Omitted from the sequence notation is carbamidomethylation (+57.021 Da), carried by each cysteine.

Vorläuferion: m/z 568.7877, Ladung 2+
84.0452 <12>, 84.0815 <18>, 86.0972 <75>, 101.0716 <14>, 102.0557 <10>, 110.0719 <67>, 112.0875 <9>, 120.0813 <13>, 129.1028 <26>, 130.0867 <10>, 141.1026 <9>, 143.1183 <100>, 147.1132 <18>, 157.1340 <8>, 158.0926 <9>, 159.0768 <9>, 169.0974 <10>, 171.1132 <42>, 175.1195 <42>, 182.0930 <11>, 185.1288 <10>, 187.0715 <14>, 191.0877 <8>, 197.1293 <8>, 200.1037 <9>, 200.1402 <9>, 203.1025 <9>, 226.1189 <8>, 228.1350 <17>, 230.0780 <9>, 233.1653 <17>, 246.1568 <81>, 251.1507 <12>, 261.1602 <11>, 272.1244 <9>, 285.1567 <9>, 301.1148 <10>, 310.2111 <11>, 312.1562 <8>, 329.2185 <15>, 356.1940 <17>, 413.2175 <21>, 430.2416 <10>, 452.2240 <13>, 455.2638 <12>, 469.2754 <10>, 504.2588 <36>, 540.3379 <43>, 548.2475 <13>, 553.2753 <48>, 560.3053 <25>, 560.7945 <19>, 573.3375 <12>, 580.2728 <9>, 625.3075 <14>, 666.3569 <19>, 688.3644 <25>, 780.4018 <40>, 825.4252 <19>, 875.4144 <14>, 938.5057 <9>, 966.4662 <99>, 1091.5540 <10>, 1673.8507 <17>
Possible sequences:
1. AVGENITNYR (prob. 0.99)
Mods: none
Calculated monoisotopic mass: 1135.5622 Da
Matched intensity: 41%
Backbone bonds with an ion: 7 of 9
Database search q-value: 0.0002
From protein: L-glutamate gamma-semialdehyde dehydrogenase (rocA1, A0ABY3YXV7)
Protein positions: 277-286
Organism: Streptomyces rimosus
Assigned peaks: 175.1195 [y1], 452.2240 [y3], 553.2753 [y4], 666.3569 [y5], 780.4018 [y6], 966.4662 [y8], 171.1132 [b2], 228.1350 [b3], 158.0926 [y1-NH3], 143.1183 [a2], 200.1402 [a3], 301.1148 [internal GEN], 84.0452 [immonium E-H2O], 86.0972 [immonium L/I], 102.0557 [immonium E], 112.0875 [immonium R-NH3]

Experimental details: The sample analysed here came from Streptomyces rimosus subsp. rimosus. Experimental condition: material: cells. Digestion enzyme: trypsin. Instrument = Q Exactive HF. Charge deconvolution was applied to those fragments whose charge was readable.